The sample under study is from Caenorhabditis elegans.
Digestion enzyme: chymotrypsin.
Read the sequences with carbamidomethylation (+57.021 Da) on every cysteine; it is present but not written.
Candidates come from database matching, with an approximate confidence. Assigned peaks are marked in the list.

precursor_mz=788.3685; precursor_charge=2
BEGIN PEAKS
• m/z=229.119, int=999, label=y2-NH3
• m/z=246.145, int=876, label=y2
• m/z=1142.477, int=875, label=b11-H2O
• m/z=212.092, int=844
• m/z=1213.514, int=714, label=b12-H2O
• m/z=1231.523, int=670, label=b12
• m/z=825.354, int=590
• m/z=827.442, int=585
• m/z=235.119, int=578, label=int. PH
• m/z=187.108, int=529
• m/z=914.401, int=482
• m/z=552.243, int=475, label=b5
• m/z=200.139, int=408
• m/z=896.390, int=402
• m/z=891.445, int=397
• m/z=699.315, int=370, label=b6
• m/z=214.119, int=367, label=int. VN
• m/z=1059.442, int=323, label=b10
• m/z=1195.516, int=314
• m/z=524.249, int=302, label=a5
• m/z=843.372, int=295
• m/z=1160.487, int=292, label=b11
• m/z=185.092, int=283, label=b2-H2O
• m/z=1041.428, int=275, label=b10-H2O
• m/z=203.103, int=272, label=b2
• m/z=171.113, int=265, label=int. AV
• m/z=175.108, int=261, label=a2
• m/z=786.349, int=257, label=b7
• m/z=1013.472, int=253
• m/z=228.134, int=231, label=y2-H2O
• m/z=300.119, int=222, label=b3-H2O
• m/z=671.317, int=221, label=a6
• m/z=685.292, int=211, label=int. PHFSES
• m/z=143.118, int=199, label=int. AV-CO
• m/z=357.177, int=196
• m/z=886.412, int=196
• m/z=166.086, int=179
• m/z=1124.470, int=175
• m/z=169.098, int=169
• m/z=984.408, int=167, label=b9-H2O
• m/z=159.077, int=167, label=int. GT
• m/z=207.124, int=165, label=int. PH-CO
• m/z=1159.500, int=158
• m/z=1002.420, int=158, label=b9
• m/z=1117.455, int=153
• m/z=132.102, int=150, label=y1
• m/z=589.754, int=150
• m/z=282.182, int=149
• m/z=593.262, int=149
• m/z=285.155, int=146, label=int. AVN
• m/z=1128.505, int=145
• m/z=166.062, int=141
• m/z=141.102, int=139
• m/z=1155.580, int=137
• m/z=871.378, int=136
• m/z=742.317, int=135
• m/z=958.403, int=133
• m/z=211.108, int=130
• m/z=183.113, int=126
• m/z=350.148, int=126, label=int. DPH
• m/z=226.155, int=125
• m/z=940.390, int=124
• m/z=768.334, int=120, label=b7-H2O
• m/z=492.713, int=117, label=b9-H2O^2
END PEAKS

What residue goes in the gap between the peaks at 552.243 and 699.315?
The residue matching the gap of 147.072 is phenylalanine (F), residue mass 147.068.

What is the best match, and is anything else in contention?
TTDPHFSESGTAVNL (99%)

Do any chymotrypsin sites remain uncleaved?
Yes; the enzyme missed 1, after F6.

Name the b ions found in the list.
b2, b5, b6, b7, b9, b10, b11 and b12.